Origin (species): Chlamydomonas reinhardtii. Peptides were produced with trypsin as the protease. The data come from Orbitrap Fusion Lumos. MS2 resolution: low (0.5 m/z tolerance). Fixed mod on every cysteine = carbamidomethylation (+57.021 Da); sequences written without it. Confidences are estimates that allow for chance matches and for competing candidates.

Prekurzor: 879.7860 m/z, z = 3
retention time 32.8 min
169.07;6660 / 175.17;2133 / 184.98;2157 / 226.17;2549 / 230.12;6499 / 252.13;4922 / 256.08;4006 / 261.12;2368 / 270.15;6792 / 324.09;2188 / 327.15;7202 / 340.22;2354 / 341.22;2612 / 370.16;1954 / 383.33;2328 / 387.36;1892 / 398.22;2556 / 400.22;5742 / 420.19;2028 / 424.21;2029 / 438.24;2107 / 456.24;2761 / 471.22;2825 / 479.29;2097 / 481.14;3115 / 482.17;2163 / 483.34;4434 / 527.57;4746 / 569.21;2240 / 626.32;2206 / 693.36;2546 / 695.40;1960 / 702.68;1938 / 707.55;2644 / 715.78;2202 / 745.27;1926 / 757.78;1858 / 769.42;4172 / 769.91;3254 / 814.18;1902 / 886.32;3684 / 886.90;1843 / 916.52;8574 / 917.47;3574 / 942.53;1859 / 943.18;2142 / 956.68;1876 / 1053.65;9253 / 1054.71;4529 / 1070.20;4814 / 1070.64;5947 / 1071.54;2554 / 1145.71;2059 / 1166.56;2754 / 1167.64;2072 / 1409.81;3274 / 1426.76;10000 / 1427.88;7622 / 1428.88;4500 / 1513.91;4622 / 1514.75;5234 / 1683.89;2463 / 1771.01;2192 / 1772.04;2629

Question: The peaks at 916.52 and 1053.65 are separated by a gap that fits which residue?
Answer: The gap amounts to 137.13; the matching residue is histidine (H) at residue mass 137.06.

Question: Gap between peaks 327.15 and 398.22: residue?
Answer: The gap is 71.07, which matches alanine (A), residue mass 71.04.

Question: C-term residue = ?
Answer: Residue: arginine (R).

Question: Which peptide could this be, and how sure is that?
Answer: NDPATPSALSGLSPYLHFGQLAPQR, 0.99

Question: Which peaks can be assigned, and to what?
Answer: {"y1+": 175.17, "b2+": 230.12, "b3+": 327.15, "a4+": 370.16, "b4+": 398.22, "y3+": 400.22, "y4+ or a5+": 471.22, "y9++": 527.57, "y6-NH3+": 695.40, "y13++": 757.78, "y7+": 769.42, "y14++": 814.18, "y16++": 886.32, "y8+": 916.52, "y8+ 13C": 917.47, "y17++": 942.53, "y9+": 1053.65, "y9+ 13C": 1054.71, "y20++": 1070.20, "y10+": 1166.56, "y10+ 13C": 1167.64, "y12+": 1426.76, "y12+ 13C": 1427.88, "y13+": 1513.91, "y13+ 13C": 1514.75, "y15+": 1683.89, "y16+": 1771.01, "y16+ 13C": 1772.04}

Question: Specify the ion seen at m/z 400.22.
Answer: m/z 400.22 corresponds to y3+, i.e. the last 3 residues (PQR), charge 1+.

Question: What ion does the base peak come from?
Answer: m/z 1426.76, ion y12+, the last 12 residues (PYLHFGQLAPQR), charge 1+.

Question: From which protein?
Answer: Deoxyribodipyrimidine photo-lyase (PHR2, Q9XHE2), residues 299 to 323.

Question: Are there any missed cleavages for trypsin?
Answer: No missed cleavages.